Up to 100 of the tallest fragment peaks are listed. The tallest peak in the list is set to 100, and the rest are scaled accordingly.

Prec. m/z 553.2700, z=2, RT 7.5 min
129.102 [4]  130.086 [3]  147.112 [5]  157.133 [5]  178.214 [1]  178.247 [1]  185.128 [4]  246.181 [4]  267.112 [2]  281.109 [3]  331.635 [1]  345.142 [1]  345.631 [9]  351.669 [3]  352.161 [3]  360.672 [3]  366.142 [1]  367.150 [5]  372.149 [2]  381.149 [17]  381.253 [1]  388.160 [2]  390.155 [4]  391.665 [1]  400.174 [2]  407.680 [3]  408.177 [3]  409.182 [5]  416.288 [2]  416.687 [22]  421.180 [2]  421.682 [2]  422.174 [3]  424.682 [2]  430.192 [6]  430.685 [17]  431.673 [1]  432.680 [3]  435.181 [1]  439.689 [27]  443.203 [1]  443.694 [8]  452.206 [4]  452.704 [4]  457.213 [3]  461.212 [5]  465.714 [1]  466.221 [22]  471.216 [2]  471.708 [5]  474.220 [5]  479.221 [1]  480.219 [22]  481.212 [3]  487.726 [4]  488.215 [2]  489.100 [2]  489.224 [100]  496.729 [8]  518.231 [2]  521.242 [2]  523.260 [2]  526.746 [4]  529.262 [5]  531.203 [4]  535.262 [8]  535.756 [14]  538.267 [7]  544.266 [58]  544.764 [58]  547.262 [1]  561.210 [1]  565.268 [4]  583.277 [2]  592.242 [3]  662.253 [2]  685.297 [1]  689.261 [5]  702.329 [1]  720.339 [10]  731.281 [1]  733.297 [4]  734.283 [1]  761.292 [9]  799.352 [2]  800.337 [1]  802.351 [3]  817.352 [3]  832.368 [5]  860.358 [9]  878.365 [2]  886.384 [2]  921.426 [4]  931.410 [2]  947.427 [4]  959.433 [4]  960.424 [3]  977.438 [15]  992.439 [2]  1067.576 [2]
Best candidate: LASNHEAVVK with a calcium ion in place of two protons (+37.947 Da); the site is not settled (90%)
Fragment ions:
129.102: y1-H2O
130.086: y1-NH3
147.112: y1
157.133: a2
185.128: b2
246.181: y2
345.631: b6 2+
351.669: y6-H2O 2+
352.161: y6-NH3 2+
360.672: y6 2+
372.149: b7-H2O 2+
381.149: b7 2+
409.182: y7-NH3 2+
416.288: y4
421.682: b8-H2O 2+
422.174: b8-NH3 2+
430.685: b8 2+
452.206: y8-H2O 2+
452.704: y8-NH3 2+
461.212: y8 2+
471.216: b9-H2O 2+
471.708: b9-NH3 2+
480.219: b9 2+
487.726: y9-H2O 2+
488.215: y9-NH3 2+
496.729: y9 2+
523.260: b5
544.266: p-H2O 2+
544.764: p-NH3 2+
565.268: y5-H2O
583.277: y5
702.329: y6-H2O
720.339: y6
733.297: a7
761.292: b7
817.352: y7-NH3
832.368: a8
860.358: b8
921.426: y8
959.433: b9
992.439: y9

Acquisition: Organism(s): Pyropia haitanensis. Experimental condition: material: thalli; treatment: desiccation to 5% relative water content. Digestion enzyme: trypsin. Measured on Orbitrap Fusion Lumos (HCD).